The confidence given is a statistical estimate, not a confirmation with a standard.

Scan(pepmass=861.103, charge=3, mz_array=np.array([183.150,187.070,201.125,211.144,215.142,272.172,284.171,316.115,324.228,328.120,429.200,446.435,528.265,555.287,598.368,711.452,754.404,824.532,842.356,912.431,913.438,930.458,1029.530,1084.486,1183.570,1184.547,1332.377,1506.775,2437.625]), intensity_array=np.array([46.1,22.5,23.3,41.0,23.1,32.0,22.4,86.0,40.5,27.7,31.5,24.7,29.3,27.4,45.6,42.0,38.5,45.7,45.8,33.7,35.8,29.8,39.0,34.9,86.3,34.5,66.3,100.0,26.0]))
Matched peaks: 316.12 = b3, 824.53 = y7, 598.37 = y5, 711.45 = y6, 272.17 = y2, 429.20 = b4, 528.27 = b5, 187.07 = b2
Sequence: DAELVQDEIELNEQMLLNVLPR
ID confidence: probable, 90%
Mods: none
Intensity explained: 28%
Cleavages seen: 8 of 21
Protein's organism: Verticillium dahliae
Residues whose order the peaks leave open: D1-A2, Q6-M15, N18-L20, P21-R22

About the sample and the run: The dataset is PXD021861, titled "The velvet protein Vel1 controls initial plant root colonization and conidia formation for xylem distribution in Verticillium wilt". The sample originates from Verticillium dahliae JR2. Conditions of this sample: strain: JR2; material: mycelium; medium: potato dextrose medium; time: 72 h growth; extract: GFP-Trap affinity pull-down. The protease here was trypsin. Acquired on Q Exactive HF. Multiply charged fragments may be listed at their singly charged m/z, since the data were charge-deconvoluted.